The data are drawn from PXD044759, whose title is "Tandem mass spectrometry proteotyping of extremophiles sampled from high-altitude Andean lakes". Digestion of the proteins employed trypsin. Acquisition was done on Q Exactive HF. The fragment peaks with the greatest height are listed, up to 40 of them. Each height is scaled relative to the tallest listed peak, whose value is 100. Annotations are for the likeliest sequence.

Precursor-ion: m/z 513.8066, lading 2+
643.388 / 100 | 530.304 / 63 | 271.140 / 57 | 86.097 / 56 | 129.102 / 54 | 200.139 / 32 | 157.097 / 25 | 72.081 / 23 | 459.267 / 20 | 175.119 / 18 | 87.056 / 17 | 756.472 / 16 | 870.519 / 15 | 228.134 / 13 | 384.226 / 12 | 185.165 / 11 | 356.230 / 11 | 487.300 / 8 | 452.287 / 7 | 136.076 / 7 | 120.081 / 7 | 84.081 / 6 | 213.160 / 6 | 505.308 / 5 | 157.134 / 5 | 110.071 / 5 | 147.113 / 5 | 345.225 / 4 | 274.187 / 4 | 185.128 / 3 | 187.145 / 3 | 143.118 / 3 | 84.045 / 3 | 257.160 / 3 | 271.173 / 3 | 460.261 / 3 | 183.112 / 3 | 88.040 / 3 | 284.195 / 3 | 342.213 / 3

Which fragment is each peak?
y1 175.119, y2 274.187, y3 345.225, y4 459.267, y5 530.304, y6 643.388, y7 756.472, y8 870.519, b2 157.097, b3 271.140, b4 384.226, y2-NH3 257.160, a2 129.102, a4 356.230, internal LA-CO 157.134, internal LA 185.128, internal NI-CO 200.139, internal NI 228.134, Imm-V 72.081, Imm-L/I 86.097, Imm-N 87.056

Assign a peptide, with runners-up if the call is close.
GVNILANAVR
Confidence: very strong

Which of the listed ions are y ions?
y1, y2, y3, y4, y5, y6, y7 and y8.

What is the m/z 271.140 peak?
m/z 271.140 is labelled b3, which refers to the first 3 residues (GVN), charge 1+.